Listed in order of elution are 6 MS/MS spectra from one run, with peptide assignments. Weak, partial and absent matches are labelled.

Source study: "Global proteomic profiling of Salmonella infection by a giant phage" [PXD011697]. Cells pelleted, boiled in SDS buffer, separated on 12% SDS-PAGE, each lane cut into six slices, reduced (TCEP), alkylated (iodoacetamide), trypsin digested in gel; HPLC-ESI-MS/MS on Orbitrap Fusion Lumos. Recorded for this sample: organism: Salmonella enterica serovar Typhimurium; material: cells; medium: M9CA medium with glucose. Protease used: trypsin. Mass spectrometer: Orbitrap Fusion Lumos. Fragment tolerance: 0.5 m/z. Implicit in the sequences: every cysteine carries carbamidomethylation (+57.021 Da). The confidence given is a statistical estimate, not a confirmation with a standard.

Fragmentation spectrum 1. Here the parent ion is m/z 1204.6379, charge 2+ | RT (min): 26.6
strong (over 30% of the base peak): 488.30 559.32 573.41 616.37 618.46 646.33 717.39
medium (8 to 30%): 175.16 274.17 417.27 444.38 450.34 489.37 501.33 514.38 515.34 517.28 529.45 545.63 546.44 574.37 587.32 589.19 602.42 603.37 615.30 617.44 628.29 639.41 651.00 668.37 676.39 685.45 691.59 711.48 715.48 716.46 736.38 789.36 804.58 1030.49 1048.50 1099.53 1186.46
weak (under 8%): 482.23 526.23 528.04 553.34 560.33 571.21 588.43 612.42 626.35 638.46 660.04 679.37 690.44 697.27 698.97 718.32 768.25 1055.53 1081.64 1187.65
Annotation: y1+ = 175.16, b3+ = 417.27, b4+ = 488.30, b4+ M+1 = 489.37, y4+ = 517.28, b5+ = 559.32, b5+ M+1 = 560.33, y5-H2O+ = 628.29, y5+ = 646.33, y6+ = 717.39, y6+ M+1 = 718.32, b10+ = 1030.49
Best candidate: FLRAALEGDGLRVYEAETLQR as its M+1 isotope
Est. probability: 0.80

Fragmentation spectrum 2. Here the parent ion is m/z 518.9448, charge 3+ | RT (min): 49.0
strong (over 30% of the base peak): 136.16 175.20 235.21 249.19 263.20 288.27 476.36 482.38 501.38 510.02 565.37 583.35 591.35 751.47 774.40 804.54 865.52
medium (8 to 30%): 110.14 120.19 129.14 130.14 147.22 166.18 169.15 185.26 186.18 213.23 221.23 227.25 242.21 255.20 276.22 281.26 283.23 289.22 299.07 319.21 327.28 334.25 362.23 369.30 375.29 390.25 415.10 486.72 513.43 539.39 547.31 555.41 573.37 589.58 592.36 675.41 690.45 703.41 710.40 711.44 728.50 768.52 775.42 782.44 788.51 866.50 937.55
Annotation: y1+ = 175.20, b3++ = 185.26, y2+ = 276.22, b3+ = 369.30, y3+ = 375.29, y4+ = 476.36, b4+ = 482.38, a5+ = 555.41, b5-H2O+ = 565.37, y5-H2O+ = 573.37, b5+ = 583.35, y5+ = 591.35, y5+ M+1 = 592.36, y6+ = 690.45, b7+ = 751.47, y7+ = 804.54, b8+ = 865.52, b8+ M+1 = 866.50
Best candidate: [Delta:H(2)C(2)]-RADITPANVDTVTR
Est. probability: 0.85
Share of listed intensity explained: 38%
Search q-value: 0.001

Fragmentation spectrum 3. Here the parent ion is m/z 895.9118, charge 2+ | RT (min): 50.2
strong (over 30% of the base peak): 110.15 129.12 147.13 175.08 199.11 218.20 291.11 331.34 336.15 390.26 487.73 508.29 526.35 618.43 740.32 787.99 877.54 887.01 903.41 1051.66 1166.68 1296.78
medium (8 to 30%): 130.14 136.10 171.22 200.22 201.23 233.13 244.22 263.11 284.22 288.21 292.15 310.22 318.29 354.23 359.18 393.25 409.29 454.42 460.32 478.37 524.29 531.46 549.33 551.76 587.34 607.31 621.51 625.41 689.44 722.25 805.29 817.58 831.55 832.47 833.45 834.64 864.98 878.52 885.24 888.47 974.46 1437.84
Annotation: imm(H) = 110.15, y1-H2O+ = 129.12, imm(Y) = 136.10, y1+ = 147.13, b2-H2O+ = 199.11, y2+ = 218.20, y3+ = 331.34, b3-H2O+ = 336.15, b3+ = 354.23, b4-H2O+ = 393.25, y8++ = 409.29, y4+ = 460.32, b9++ = 487.73, b5-H2O+ = 508.29, b5+ or y10++ = 526.35, y5+ = 531.46, b10++ = 551.76, b11++ = 587.34, b6-H2O+ = 607.31, y6+ = 618.43, b6+ = 625.41, y7+ = 689.44, b7+ = 740.32, y15++ = 787.99, y8+ = 817.58, y16++ = 831.55, prec-H2O++ = 887.01, y9+ = 888.47, b8+ = 903.41, b9+ = 974.46, y10+ = 1051.66, y11+ = 1166.68, y14+ = 1437.84
Best candidate: [Acetyl]-SSHGDVDYAQASAELAK
Est. probability: 0.85
Share of listed intensity explained: 60%
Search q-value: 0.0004

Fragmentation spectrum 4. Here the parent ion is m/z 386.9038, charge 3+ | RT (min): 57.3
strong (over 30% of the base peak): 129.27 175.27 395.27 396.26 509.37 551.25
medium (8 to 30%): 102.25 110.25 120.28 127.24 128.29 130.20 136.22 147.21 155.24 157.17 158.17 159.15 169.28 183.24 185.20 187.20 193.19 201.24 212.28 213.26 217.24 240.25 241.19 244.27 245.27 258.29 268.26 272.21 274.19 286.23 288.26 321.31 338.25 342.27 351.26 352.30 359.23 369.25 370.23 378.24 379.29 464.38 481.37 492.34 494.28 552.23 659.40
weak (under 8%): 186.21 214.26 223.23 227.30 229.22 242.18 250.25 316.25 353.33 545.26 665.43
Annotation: imm(Y) = 136.22, b1+ = 155.24, y1-H2O+ = 157.17, y1+ = 175.27, a2+ = 240.25, b2-H2O+ = 250.25, b2+ = 268.26, y2+ = 338.25, b3-H2O+ or y3-NH3+ = 378.24, y3+ = 395.27, a4+ = 481.37, b4-NH3+ = 492.34, y4+ = 494.28, b4+ = 509.37, y5+ = 551.25, y5+ M+1 = 552.23, b6+ = 665.43
Best candidate: [Delta:H(2)C(2)]-KLQLVGVGYR
Est. probability: 0.45

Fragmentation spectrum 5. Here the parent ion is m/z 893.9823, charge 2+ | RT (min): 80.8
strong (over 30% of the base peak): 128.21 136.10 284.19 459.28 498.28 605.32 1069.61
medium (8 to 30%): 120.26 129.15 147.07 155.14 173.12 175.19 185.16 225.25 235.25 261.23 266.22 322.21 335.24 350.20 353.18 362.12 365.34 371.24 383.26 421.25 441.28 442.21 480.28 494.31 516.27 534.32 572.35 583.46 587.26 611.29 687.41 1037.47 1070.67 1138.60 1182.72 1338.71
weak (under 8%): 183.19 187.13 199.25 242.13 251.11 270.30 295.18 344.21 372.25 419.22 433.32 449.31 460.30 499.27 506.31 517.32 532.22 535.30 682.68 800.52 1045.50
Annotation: a1+ = 128.21, imm(Y) = 136.10, y1+ = 147.07, y2+ = 261.23, b2-H2O+ = 266.22, b2+ = 284.19, y3-H2O+ = 344.21, b3-H2O+ = 353.18, y3+ = 362.12, b3+ = 371.24, b3+ M+1 = 372.25, y4-H2O+ = 441.28, y4+ = 459.28, y4+ M+1 = 460.30, a4+ = 506.31, b4-H2O+ = 516.27, b4+ = 534.32, y5+ = 572.35, b5-H2O+ = 587.26, b5+ = 605.32, y6+ = 687.41, y7+ = 800.52, y10+ = 1069.61, y10+ M+1 = 1070.67, y11+ = 1182.72
Best candidate: [Acetyl]-LQSYALPTALDIPTNK
Est. probability: 0.90
Share of listed intensity explained: 60%
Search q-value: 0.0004

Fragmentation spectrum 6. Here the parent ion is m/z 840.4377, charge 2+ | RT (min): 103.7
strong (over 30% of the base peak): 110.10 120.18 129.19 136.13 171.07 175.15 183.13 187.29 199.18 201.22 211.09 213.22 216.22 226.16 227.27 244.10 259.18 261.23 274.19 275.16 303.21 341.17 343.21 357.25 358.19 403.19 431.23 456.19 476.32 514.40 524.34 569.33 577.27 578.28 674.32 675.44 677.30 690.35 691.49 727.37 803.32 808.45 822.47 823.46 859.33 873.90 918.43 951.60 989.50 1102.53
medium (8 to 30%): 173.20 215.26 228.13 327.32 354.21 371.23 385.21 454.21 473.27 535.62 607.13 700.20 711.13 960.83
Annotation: imm(Y) = 136.13, y1+ = 175.15, y2+ = 274.19, a2+ = 275.16, b2+ = 303.21, y3-H2O+ = 371.23, a3+ = 403.19, b3+ = 431.23, y4+ = 476.32, y5+ = 577.27, b4+ = 578.28, b5-NH3+ = 674.32, y6+ = 690.35, y7+ = 803.32, y8+ = 918.43, y9+ = 989.50, y10+ = 1102.53
Best candidate: [Delta:H(2)C(2)]-IYQM[Oxidation]LADLITSDVR
Est. probability: 0.90
Share of listed intensity explained: 36%
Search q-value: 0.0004